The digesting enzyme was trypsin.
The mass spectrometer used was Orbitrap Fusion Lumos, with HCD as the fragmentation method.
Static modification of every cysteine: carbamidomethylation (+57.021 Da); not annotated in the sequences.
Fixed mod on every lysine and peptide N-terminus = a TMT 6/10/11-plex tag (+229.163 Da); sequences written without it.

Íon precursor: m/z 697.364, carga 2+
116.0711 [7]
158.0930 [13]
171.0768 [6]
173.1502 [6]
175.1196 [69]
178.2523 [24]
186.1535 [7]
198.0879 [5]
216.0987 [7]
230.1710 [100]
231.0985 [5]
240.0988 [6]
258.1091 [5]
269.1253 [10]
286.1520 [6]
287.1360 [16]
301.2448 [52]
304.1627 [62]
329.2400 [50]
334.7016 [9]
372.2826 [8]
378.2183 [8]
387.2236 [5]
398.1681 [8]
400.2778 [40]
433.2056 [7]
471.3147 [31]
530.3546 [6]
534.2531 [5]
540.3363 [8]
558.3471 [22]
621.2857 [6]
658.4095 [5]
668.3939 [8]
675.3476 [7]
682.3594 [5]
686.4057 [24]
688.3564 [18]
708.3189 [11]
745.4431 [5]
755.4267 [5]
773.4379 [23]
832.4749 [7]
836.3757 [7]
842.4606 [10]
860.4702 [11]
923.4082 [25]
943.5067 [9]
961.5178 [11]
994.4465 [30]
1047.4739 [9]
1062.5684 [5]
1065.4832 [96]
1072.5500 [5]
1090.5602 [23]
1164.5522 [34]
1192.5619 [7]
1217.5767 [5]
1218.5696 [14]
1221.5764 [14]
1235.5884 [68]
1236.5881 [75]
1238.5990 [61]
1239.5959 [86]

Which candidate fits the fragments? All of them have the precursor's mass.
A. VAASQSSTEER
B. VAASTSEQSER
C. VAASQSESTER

A
b and y ions that find a matching peak: 19 for A, 11 for B and 15 for C.

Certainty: very strong
Peak assignments: y1-NH3+ at 158.0930, y1+ at 175.1196, int. SQ-H2O at 198.0879, int. SQ at 216.0987, tag ion at 230.1710, int. TE at 231.0985, y2-H2O+ at 286.1520, y2-NH3+ at 287.1360, a1+ at 301.2448, y2+ at 304.1627, b1+ at 329.2400, a2+ at 372.2826, b2+ at 400.2778, y3+ at 433.2056, b3+ at 471.3147, a4+ at 530.3546, y4+ at 534.2531, b4-H2O+ at 540.3363, b4+ at 558.3471, y5+ at 621.2857, a5+ at 658.4095, b5-H2O+ at 668.3939, b5+ at 686.4057, parent-H2O++ at 688.3564, y6+ at 708.3189, a6+ at 745.4431, b6-H2O+ at 755.4267, b6+ at 773.4379, a7+ at 832.4749, y7+ at 836.3757, b7-H2O+ at 842.4606, b7+ at 860.4702, y8+ at 923.4082, b8-H2O+ at 943.5067, b8+ at 961.5178, y9+ at 994.4465, y10-H2O+ at 1047.4739, a9+ at 1062.5684, y10+ at 1065.4832, b9-H2O+ at 1072.5500, b9+ at 1090.5602